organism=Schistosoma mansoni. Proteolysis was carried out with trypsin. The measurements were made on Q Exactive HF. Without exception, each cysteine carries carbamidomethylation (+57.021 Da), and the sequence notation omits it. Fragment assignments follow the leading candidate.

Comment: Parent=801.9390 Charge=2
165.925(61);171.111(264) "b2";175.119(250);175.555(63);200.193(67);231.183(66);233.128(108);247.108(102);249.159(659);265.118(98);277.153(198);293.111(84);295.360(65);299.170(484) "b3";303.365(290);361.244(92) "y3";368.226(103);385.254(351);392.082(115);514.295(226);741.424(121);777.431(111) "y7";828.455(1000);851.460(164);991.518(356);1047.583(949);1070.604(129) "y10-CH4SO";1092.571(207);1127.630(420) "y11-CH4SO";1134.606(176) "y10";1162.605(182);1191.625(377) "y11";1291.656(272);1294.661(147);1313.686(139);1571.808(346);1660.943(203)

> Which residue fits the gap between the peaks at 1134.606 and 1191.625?
The gap is 57.019, which matches glycine (G), residue mass 57.021.

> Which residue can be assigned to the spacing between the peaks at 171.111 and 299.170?
gap=128.059; residue=glutamine (Q); residue mass=128.059

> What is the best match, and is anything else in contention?
GIQIGPIM(+15.99)STLDTIK
Conf.: 0.99
Next best: n/a
Probably co-isolated: LTVEDPVSLEYIAR, 2+, precursor 802.93. Ions: y1 175.119, y7 851.460, y9 1047.583, y10 1162.605, y11 1291.656